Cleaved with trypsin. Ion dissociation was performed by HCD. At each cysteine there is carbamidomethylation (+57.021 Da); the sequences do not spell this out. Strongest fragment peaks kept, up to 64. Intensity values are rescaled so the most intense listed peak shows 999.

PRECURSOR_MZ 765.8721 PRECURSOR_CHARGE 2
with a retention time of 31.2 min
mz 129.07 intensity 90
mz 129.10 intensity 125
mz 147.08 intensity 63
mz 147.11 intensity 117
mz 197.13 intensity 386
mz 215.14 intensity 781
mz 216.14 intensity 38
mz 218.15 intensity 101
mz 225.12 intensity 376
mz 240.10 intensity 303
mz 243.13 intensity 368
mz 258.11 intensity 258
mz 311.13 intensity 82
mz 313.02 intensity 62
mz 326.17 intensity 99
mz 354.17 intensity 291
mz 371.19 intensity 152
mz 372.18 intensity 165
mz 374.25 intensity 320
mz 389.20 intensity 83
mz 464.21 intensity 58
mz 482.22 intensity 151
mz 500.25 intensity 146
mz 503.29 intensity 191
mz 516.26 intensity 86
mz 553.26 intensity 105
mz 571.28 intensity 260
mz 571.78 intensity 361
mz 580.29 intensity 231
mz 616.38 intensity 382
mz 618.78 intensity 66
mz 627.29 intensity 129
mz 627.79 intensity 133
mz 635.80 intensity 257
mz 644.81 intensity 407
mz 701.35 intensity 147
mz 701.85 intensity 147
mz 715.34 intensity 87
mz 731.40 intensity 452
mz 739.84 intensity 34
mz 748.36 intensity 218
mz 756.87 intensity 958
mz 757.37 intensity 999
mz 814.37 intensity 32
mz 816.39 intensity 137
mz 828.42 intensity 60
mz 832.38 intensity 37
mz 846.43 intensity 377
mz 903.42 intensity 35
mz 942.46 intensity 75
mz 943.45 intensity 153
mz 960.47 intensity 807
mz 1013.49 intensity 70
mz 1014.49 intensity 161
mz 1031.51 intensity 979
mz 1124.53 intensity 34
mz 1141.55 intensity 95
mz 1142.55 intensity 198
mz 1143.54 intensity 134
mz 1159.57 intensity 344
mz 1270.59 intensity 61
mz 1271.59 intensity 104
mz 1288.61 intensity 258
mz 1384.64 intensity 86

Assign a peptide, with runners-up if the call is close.
ELEQANDDLERAK - 0.99

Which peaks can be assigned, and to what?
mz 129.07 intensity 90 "unassigned"
mz 129.10 intensity 125 "y1-H2O"
mz 147.08 intensity 63 "unassigned"
mz 147.11 intensity 117 "y1"
mz 197.13 intensity 386 "unassigned"
mz 215.14 intensity 781 "a2"
mz 216.14 intensity 38 "unassigned"
mz 218.15 intensity 101 "y2"
mz 225.12 intensity 376 "b2-H2O"
mz 240.10 intensity 303 "int(EQ-H2O)"
mz 243.13 intensity 368 "b2"
mz 258.11 intensity 258 "int(EQ)"
mz 311.13 intensity 82 "unassigned"
mz 313.02 intensity 62 "unassigned"
mz 326.17 intensity 99 "unassigned"
mz 354.17 intensity 291 "b3-H2O"
mz 371.19 intensity 152 "int(LEQ)"
mz 372.18 intensity 165 "b3"
mz 374.25 intensity 320 "y3"
mz 389.20 intensity 83 "unassigned"
mz 464.21 intensity 58 "unassigned"
mz 482.22 intensity 151 "b4-H2O"
mz 500.25 intensity 146 "unassigned"
mz 503.29 intensity 191 "y4"
mz 516.26 intensity 86 "y9^2"
mz 553.26 intensity 105 "b5-H2O"
mz 571.28 intensity 260 "unassigned"
mz 571.78 intensity 361 "y10-NH3^2"
mz 580.29 intensity 231 "y10^2"
mz 616.38 intensity 382 "y5"
mz 618.78 intensity 66 "unassigned"
mz 627.29 intensity 129 "unassigned"
mz 627.79 intensity 133 "unassigned"
mz 635.80 intensity 257 "y11-H2O^2"
mz 644.81 intensity 407 "y11^2"
mz 701.35 intensity 147 "y12^2"
mz 701.85 intensity 147 "y12^2 M+1"
mz 715.34 intensity 87 "unassigned"
mz 731.40 intensity 452 "y6"
mz 739.84 intensity 34 "unassigned"
mz 748.36 intensity 218 "unassigned"
mz 756.87 intensity 958 "precursor-H2O^2"
mz 757.37 intensity 999 "precursor-H2O^2 M+1"
mz 814.37 intensity 32 "unassigned"
mz 816.39 intensity 137 "unassigned"
mz 828.42 intensity 60 "y7-H2O"
mz 832.38 intensity 37 "unassigned"
mz 846.43 intensity 377 "y7"
mz 903.42 intensity 35 "unassigned"
mz 942.46 intensity 75 "y8-H2O"
mz 943.45 intensity 153 "y8-NH3"
mz 960.47 intensity 807 "y8"
mz 1013.49 intensity 70 "unassigned"
mz 1014.49 intensity 161 "y9-NH3"
mz 1031.51 intensity 979 "y9"
mz 1124.53 intensity 34 "unassigned"
mz 1141.55 intensity 95 "y10-H2O"
mz 1142.55 intensity 198 "y10-NH3"
mz 1143.54 intensity 134 "unassigned"
mz 1159.57 intensity 344 "y10"
mz 1270.59 intensity 61 "y11-H2O"
mz 1271.59 intensity 104 "y11-NH3"
mz 1288.61 intensity 258 "y11"
mz 1384.64 intensity 86 "b12"